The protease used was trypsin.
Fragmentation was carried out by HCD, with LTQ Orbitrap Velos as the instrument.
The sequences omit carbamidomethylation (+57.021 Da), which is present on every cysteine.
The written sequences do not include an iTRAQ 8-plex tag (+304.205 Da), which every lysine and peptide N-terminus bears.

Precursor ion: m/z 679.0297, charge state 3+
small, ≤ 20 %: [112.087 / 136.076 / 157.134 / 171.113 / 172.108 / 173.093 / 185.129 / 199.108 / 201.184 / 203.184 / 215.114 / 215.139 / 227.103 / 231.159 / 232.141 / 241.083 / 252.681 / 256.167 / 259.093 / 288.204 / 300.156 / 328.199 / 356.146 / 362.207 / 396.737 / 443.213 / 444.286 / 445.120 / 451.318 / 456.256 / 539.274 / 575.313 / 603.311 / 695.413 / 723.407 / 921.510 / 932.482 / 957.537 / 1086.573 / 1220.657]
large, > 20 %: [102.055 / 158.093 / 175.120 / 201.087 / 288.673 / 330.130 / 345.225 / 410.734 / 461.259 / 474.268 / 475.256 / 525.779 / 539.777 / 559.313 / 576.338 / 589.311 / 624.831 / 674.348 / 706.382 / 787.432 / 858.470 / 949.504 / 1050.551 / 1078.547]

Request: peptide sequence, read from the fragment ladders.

The neutral mass calculated from the precursor m/z 679.0297 and charge 3+ is 2034.067 Da.

y series, reading in from the C-terminus, initial value water plus a proton (19.018):
y1 175.120: +156.102 = R
y2 232.141: +57.021 = G
y3 345.225: +113.084 = L/I
y4 474.268: +129.043 = E
y5 603.311: +129.043 = E
y6 674.348: +71.037 = A
y7 787.432: +113.084 = L/I
y8 858.470: +71.038 = A
y9 957.537: +99.067 = V
y10 1086.573: +129.036 = E
Subtracting the last y ion from MH+: 948.50 = a gap, not read here

In the b series, reading runs from the N-terminus and begins at a proton (1.007):
b2 576.338: +575.331 = a mass that would fit D + R, after taking off the terminal +304.21
b3 723.407: +147.069 = F
b5 949.504: +226.097 = a mass that would fit E + P
b6 1078.547: +129.043 = E

What the steps support is [575.331 Da]F[226.097 Da]EVALAEELGR; they leave the rest open. Leu and Ile weigh the same, so both are written L.

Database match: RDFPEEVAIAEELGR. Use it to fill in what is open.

- [+304.2054]-RD: calculated 575.333, observed 575.331
- PE: calculated 226.095, observed 226.097
Whole peptide: calculated 2034.069 Da, measured 2034.067.

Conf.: 99%
Fragment annotation: E immonium 102.055, R-NH3 immonium 112.087, AI-CO internal 157.134, y1-NH3 158.093, VA internal 171.113, AE-CO internal 173.093, y1 175.120, AI internal 185.129, PE-CO internal 199.108, AE internal 201.087, y2-NH3 215.114, PE internal 227.103, b1^2+ 231.159, y2 232.141, EE-H2O internal 241.083, AIA internal 256.167, EE internal 259.093, b2^2+ 288.673, EVA internal 300.156, y3-NH3 328.199, AEE internal 330.130, y3 345.225, PEE internal 356.146, b3^2+ 362.207, b4^2+ 410.734, IAEE internal 443.213, y4-H2O 456.256, y4 474.268, b5^2+ 475.256, b6^2+ 539.777, b2-NH3 559.313, b2 576.338, b7^2+ 589.311, y5 603.311, b8^2+ 624.831, y6 674.348, a3 695.413, b3-NH3 706.382, b3 723.407, y7 787.432, y8 858.470, a5 921.510, b5-NH3 932.482, b5 949.504, y9 957.537, a6 1050.551, b6 1078.547, y10 1086.573